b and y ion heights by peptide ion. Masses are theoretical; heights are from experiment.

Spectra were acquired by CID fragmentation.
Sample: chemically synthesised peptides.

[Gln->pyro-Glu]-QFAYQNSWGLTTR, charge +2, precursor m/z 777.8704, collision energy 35
259.108 2 b2
276.167 13 y2
330.145 4 b3
377.214 67 y3
467.741 1 y8++
490.298 16 y4
493.208 30 b4
531.770 9 y9++
547.320 100 y5
613.302 39 y10++
621.267 20 b5
648.820 15 y11++
722.354 5 y12++
733.399 45 y6
735.310 39 b6
820.431 35 y7
822.342 40 b7
934.474 59 y8
1008.421 14 b8
1062.533 31 y9
1065.443 19 b9
1178.526 42 b10
1279.574 12 b11
1296.633 1 y11
1380.622 3 b12

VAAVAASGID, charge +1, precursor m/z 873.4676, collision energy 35
412.255 2 b5
462.219 3 y5
483.293 7 b6
533.257 5 y6
570.325 8 b7
627.346 21 b8
632.325 3 y7
703.362 3 y8
740.430 100 b9

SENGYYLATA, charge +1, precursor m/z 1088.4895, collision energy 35
538.287 5 y5
551.210 2 b5
714.273 10 b6
758.372 3 y7
827.357 21 b7
872.415 5 y8
898.394 48 b8
999.442 100 b9
1001.457 1 y9

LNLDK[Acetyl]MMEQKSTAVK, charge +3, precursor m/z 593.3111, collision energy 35
228.134 15 b2
317.218 1 y3
341.218 3 b3
379.199 1 b6++
381.229 3 y7++
445.751 5 y8++
456.245 4 b4
505.298 3 y5
511.271 7 y9++
573.270 2 b9++
576.791 19 y10++
626.351 2 b5
633.393 2 y6
661.844 29 y11++
719.357 62 y12++
757.391 2 b6
761.452 1 y7
766.876 5 b13++
775.899 100 y13++
816.410 2 b14++
832.921 31 y14++
888.432 1 b7
1021.535 1 y9

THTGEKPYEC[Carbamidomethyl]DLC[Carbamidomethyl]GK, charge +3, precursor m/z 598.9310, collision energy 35
204.134 2 y2
239.114 24 b2
340.162 3 b3
364.165 3 y3
477.249 11 y4
522.243 2 b9++
526.226 4 b5
571.236 13 y9++
635.284 5 y10++
654.321 3 b6
659.772 5 b11++
699.805 2 y11++
716.314 2 b12++
728.316 45 y12++
752.307 6 y6
778.840 100 y13++
796.329 5 b13++
824.840 6 b14++
881.349 4 y7
1141.465 7 y9

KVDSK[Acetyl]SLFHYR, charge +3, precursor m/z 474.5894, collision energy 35
175.119 5 y1
228.171 3 b2
238.124 6 y3++
300.671 2 b5++
311.658 13 y4++
338.182 13 y2
343.198 3 b3
344.187 2 b6++
368.200 3 y5++
400.729 2 b7++
411.716 4 y6++
430.230 2 b4
475.241 1 y3
496.769 1 y7++
540.285 24 y8++
542.793 3 b9++
597.799 73 y9++
600.335 2 b5
622.310 23 y4
624.325 2 b10++
647.333 100 y10++
687.367 6 b6
735.394 3 y5
800.451 7 b7
822.426 5 y6
947.520 2 b8

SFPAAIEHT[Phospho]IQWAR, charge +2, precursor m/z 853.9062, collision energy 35
246.156 2 y2
332.160 2 b3
403.198 2 b4
427.214 2 b8++
432.235 12 y3
474.235 6 b5
496.229 3 y7++
517.721 1 b9++
560.294 21 y4
574.263 2 b10++
587.319 3 b6
617.292 7 y9++
638.292 4 b11++
652.811 7 y10++
673.378 19 y5
688.330 53 y11++
716.361 5 b7
731.332 4 b12++
736.856 100 y12++
766.850 4 b13++
810.390 15 y13++
991.451 13 y7
1034.434 3 b9
1120.494 5 y8
1147.518 5 b10
1233.578 8 y9
1275.577 8 b11
1304.615 5 y10
1375.652 2 y11
1461.656 3 b12
1472.705 2 y12
1532.693 6 b13